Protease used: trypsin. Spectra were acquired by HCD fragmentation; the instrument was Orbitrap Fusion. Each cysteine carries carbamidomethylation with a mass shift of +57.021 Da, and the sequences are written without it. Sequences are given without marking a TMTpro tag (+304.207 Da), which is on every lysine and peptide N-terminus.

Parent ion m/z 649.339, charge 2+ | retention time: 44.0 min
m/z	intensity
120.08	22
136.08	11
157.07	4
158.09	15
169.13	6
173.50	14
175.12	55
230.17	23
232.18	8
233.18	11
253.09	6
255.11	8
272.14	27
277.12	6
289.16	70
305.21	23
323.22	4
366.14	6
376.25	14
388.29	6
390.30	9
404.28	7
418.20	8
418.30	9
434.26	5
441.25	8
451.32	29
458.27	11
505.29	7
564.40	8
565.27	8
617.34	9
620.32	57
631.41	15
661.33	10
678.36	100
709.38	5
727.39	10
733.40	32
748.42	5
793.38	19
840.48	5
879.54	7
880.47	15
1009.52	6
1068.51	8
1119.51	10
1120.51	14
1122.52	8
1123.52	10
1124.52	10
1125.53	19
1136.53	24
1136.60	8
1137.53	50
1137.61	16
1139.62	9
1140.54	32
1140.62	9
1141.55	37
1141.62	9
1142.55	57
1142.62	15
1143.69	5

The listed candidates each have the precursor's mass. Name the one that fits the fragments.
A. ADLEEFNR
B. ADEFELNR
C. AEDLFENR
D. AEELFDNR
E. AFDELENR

C
The b and y ions that match come to 6 for A, 6 for B, 12 for C, 6 for D and 6 for E.

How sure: 99%
Ions assigned:
  120.08 immonium F
  158.09 y1-NH3
  175.12 y1
  272.14 y2-NH3
  277.12 internal FE
  289.16 y2
  305.21 intact tag
  376.25 b1
  418.20 y3
  505.29 b2
  565.27 y4
  620.32 b3
  661.33 y5-NH3
  678.36 y5
  733.40 b4
  793.38 y6
  880.47 b5
  1009.52 b6